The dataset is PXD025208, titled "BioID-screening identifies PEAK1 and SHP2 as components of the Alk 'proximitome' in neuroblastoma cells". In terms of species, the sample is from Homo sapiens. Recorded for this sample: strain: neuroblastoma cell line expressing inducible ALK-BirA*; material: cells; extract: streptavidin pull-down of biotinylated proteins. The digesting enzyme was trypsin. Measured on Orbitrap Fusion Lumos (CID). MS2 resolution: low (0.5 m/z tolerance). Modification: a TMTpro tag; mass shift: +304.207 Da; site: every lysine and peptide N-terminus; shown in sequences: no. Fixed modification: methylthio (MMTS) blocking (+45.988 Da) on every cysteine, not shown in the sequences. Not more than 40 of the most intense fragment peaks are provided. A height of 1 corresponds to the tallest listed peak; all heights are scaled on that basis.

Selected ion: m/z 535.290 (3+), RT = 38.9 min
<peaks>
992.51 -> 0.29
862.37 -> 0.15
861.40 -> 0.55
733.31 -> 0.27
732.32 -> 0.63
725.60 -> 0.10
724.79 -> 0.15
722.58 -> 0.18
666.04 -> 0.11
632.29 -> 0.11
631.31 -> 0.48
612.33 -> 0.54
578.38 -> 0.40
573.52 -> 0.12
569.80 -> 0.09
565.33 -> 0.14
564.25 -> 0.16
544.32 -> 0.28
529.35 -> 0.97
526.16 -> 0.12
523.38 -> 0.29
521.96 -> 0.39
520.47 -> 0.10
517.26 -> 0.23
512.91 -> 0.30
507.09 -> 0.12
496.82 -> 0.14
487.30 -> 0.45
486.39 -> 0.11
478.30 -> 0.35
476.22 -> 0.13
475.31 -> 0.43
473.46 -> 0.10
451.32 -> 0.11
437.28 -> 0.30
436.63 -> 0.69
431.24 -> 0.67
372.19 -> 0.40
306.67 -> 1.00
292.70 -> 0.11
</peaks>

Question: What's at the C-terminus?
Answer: Arginine [R].

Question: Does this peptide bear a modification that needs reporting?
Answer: None to report.

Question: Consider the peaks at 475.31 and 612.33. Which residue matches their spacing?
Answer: The interval measures 137.02 and matches histidine (H), residue mass 137.06.

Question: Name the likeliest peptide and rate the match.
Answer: VAHMETSLGQAR, firm

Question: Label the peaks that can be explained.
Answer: 431.24 y4, 544.32 y5, 631.31 y6, 732.32 y7, 861.40 y8, 992.51 y9, 496.82 y9 2+, 475.31 b2, 612.33 b3, 306.67 b3 2+, 372.19 b4 2+, 436.63 b5 2+, 487.30 b6 2+, 478.30 b6-H2O 2+, 521.96 b7-H2O 2+, 578.38 b8-H2O 2+, 529.35 precursor-H2O 3+, 476.22 b2 isotope, 632.29 y6 isotope, 733.31 y7 isotope, 862.37 y8 isotope